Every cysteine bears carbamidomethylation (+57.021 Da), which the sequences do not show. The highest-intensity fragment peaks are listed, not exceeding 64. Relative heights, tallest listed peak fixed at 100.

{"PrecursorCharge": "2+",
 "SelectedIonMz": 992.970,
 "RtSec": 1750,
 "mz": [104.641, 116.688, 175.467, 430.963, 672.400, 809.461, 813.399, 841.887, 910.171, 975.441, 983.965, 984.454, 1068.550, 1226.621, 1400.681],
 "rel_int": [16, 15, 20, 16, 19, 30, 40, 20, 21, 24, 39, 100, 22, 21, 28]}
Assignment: QSSGPGASSGTSGDHGELVVR
Confidence: fairly confident, 90%
Other possibilities: none in contention
Modifications: none
Chemical formula: C79H129N27O33
Calculated mass: 1983.9246 Da
Bond coverage: 6 of 20
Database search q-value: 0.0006
Source protein: Isoform 3 of Elongation factor 1-delta (EEF1D, P29692-3)
Residues: 39-59
Protein's organism: Homo sapiens
Residues whose order the peaks leave open: Q1-G4, P5-A7, G10-T11, S12-D14, G16-R21
Assignments: 672.400 [y6+]; 809.461 [y7+]; 813.399 [y17++]; 983.965 [parent-H2O++]; 984.454 [parent-NH3++]; 1068.550 [y10+]; 1226.621 [y12+]; 1400.681 [y14+]

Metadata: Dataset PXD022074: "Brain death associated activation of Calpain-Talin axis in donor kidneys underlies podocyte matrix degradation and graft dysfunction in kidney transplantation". Sampled organism(s): Homo sapiens. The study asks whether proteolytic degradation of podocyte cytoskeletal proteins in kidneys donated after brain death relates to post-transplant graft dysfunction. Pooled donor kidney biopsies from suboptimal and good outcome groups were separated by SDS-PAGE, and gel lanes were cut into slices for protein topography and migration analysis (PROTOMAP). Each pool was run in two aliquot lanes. Sample details: run type: fraction series; material: kidney cortex biopsy, pooled; fraction: gel slice 17. Digestion of the proteins employed trypsin. Acquisition was done on Q Exactive HF.